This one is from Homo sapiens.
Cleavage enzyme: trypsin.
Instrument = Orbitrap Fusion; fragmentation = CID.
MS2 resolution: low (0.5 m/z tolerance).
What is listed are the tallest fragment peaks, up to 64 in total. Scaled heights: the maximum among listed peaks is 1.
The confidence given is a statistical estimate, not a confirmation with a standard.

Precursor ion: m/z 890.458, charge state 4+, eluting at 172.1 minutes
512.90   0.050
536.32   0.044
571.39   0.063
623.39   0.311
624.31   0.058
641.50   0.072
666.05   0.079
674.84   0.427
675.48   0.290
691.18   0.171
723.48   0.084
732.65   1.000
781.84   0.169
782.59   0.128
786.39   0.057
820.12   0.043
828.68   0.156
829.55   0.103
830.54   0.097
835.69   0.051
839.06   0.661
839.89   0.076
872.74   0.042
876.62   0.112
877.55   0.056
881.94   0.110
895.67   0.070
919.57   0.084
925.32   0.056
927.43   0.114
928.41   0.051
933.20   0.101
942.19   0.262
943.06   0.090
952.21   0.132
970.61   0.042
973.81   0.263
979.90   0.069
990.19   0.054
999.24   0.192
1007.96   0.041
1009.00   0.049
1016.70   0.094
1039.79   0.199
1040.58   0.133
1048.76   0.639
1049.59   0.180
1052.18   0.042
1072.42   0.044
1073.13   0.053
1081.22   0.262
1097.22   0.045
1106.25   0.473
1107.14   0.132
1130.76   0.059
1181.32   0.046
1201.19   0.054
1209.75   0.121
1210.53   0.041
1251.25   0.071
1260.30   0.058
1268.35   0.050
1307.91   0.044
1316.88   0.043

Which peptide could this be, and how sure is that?
REEEANVVLTGTVEEILNVDPVQHTYSC[+57.0215]K[+229.1629]
Certainty: near certain

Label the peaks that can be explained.
536.32 → y2
623.39 → y3
786.39 → y4
512.90 → y6^2
674.84 → y9^2
732.65 → y10^2
839.06 → y12^2
895.67 → y13^2
952.21 → y14^2
1016.70 → y15^2
1081.22 → y16^2
1130.76 → y17^2
1181.32 → y18^2
1209.75 → y19^2
1260.30 → y20^2
1316.88 → y21^2
927.43 → b8
571.39 → b10^2
942.19 → b17^2
999.24 → b18^2
1048.76 → b19^2
1106.25 → b20^2
1268.35 → b23^2
876.62 → b16-H2O^2
933.20 → b17-H2O^2
1039.79 → b19-H2O^2
781.84 → y11^2 or y18-H2O^3
624.31 → y3+i
928.41 → b8+i

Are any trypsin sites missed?
The count is 1, after R1.

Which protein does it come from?
Agrin (AGRN, O00468), residues 39 to 67.

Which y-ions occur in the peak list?
y2, y3, y4, y6, y9, y10, y12, y13, y14, y15, y16, y17, y18, y19, y20 and y21.

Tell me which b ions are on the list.
b8, b10, b17, b18, b19, b20 and b23.